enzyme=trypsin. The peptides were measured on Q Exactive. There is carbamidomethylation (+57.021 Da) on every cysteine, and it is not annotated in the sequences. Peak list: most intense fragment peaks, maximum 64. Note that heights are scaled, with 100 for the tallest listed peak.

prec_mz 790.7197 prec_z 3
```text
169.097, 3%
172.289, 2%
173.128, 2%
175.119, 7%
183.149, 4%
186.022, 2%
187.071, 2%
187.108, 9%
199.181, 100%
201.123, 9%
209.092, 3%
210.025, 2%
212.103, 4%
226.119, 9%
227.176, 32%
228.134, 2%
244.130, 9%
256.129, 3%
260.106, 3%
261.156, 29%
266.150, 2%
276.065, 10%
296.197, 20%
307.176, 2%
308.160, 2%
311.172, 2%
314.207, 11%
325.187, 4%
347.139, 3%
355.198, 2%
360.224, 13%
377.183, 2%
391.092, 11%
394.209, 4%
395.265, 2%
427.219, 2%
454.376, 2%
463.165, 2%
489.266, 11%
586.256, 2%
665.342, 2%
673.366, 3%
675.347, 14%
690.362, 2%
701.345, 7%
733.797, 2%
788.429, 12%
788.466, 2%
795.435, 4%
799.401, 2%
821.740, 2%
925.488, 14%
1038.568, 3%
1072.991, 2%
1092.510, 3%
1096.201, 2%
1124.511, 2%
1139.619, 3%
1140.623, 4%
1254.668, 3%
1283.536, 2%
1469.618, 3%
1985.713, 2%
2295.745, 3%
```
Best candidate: IISVCDDGEQNTIHLWEVNK (almost certain, 99%)
Elemental formula: C102H160N28O35S | Calculated mass: 2369.1322 Da | Mass error: +2.2 ppm | Intensity explained: 73% | Bonds covered: 10 of 19 | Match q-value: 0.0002 | Order taken from the database: V4-N11, N19-K20
Assignments: 199.181 (a2+), 227.176 (b2+), 261.156 (y2+), 296.197 (b3-H2O+), 675.347 (y5+), 925.488 (y7+), 360.224 (y3+), 788.429 (y6+), 314.207 (b3+), 489.266 (y4+), 391.092 (internal CDD), 276.065 (internal CD), 244.130 (y2-NH3+), 201.123 (internal IS), 187.108 (internal SV), 260.106 (internal VC), 1038.568 (y8+), 1139.619 (y9+), 169.097 (internal SV-H2O), 347.139 (internal SVC), 173.128 (internal IS-CO), 395.265 (b4-H2O+), 187.071 (internal GE)